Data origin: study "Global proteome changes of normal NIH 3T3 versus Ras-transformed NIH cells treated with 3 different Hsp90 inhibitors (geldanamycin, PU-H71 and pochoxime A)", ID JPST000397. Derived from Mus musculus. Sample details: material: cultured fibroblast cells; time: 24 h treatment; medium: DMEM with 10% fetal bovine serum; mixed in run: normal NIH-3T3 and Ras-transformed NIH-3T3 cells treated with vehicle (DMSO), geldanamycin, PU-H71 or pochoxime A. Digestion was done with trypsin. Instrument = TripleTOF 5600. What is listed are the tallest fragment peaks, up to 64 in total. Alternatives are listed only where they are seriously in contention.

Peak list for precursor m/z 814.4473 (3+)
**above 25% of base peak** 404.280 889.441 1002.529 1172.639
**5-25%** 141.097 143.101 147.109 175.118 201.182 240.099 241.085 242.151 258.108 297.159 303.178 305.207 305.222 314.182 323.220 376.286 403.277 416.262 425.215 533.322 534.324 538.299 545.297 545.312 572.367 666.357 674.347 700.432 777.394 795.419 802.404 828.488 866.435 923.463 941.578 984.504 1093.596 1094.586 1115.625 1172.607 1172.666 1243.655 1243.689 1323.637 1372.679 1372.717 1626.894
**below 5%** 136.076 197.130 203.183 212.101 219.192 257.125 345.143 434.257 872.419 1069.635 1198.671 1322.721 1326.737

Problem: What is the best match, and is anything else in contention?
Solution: (+304.21)-VPAQQLQEAGILSQEELQR
How sure: confident, 99%

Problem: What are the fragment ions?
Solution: 175.118 = y1 +R | 303.178 = y2 +Q | 416.262 = y3 +L | 545.297 = y4 +E | 674.347 = y5 +E | 802.404 = y6 +Q | 889.441 = y7 +S | 1002.529 = y8 +L | 1115.625 = y9 +I | 1172.639 = y10 +G | 1243.655 = y11 +A | 1372.717 = y12 +E | 404.280 = b1 +(+304.21)-V | 572.367 = b3 +PA | 700.432 = b4 +Q | 828.488 = b5 +Q | 941.578 = b6 +L | 1069.635 = b7 +Q | 1198.671 = b8 +E | 1326.737 = b10 +AG | 872.419 = y7-NH3 | 984.504 = y8-H2O | 376.286 = a1 | 240.099 = internal QE-H2O | 242.151 = internal QL | 257.125 = internal QQ | 258.108 = internal QE | 345.143 = internal SQE | 425.215 = internal PAQQ | 538.299 = internal PAQQL | 666.357 = internal PAQQLQ

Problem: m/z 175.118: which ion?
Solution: That's y1 at m/z 175.118, in other words the last residue (R), charge 1+.

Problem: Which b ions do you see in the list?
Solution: b1, b3, b4, b5, b6, b7, b8 and b10.

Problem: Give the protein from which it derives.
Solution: Plectin (Plec, Q9QXS1), residues 2797 to 2815.

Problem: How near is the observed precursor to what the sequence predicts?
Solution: theoretical_mz=814.4482; error=-1.1 ppm.